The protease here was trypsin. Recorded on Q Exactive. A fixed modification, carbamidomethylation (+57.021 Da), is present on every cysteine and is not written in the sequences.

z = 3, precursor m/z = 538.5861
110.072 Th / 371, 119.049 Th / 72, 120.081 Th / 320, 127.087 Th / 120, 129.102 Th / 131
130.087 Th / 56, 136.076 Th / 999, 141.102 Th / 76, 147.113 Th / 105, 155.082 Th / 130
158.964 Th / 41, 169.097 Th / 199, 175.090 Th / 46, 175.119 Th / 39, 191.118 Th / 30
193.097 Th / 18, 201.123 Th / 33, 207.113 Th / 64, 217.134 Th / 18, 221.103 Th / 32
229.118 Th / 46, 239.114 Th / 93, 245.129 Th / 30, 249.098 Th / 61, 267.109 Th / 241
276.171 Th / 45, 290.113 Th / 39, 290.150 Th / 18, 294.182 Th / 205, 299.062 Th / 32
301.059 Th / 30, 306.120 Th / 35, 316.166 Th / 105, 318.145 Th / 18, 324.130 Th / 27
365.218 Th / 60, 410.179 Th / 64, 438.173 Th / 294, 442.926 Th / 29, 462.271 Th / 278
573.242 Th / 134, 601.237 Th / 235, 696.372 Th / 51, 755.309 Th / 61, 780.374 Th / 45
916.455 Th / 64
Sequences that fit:
1. HEGNYPGYSFPAFK (very strong, 99%)
Mods: none; Elemental formula: C77H100N18O21; Precursor mass error: +3.4 ppm; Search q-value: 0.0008
Annotated peaks: 110.07 is imm(H), 120.08 is imm(F), 127.09 is int(PG-CO), 129.10 is y1-H2O, 130.09 is y1-NH3, 136.08 is imm(Y), 141.10 is int(PA-CO), 147.11 is y1, 155.08 is int(PG), 169.10 is int(PA), 217.13 is int(FP-CO), 239.11 is a2, 245.13 is int(FP), 249.10 is b2-H2O, 267.11 is b2, 276.17 is y2-H2O, 294.18 is y2, 306.12 is b3-H2O, 316.17 is int(FPA), 318.15 is int(YPG), 324.13 is b3, 365.22 is y3, 410.18 is a4, 438.17 is b4, 462.27 is y4, 573.24 is a5, 601.24 is b5, 696.37 is y6, 755.31 is b7, 916.46 is y8